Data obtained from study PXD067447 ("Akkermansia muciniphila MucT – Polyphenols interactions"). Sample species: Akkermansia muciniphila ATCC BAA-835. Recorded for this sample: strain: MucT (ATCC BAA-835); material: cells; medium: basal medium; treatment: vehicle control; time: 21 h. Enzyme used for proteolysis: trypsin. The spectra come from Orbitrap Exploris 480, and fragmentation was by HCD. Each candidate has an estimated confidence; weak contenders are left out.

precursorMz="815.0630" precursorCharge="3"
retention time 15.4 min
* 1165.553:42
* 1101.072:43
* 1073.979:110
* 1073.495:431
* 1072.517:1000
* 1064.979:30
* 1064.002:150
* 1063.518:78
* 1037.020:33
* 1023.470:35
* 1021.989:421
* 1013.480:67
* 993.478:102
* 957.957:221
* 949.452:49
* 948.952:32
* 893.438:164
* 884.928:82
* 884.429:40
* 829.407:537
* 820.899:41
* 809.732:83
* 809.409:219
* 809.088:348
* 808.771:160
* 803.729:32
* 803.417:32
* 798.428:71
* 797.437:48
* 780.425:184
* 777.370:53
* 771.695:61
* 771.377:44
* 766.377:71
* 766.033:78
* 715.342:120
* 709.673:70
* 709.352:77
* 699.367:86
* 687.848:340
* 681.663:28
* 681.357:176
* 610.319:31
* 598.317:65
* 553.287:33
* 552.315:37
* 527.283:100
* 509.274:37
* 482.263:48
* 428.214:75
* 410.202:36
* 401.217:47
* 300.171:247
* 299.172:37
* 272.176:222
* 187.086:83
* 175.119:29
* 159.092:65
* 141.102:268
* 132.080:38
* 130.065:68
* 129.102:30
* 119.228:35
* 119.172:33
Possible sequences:
  LWTGAEQPADHLRYGQGHGHGR (confidence 90%)
Mods: none
Elemental formula: C106H155N37O31
Mass error: -0.7 ppm
Matched intensity: 53%
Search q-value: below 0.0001
Taxon: Akkermansia muciniphila
Observed mass: 2442.167 Da
Order not shown by the fragments: P8-D10, H11-G21
Marked peaks:
immonium W: 159.09
y1: 175.12
a2: 272.18
b2: 300.17
b3: 401.22
y19^3: 681.66
y12^2: 687.85
y20^3: 715.34
y21^3: 777.37
y15-NH3^2: 820.90
y15^2: 829.41
y16-H2O^2: 884.43
y16-NH3^2: 884.93
y16^2: 893.44
y17-H2O^2: 948.95
y17-NH3^2: 949.45
y17^2: 957.96
y18^2: 993.48
y19-NH3^2: 1013.48
y19^2: 1021.99
y20-NH3^2: 1064.00
y20^2: 1072.52
y21^2: 1165.55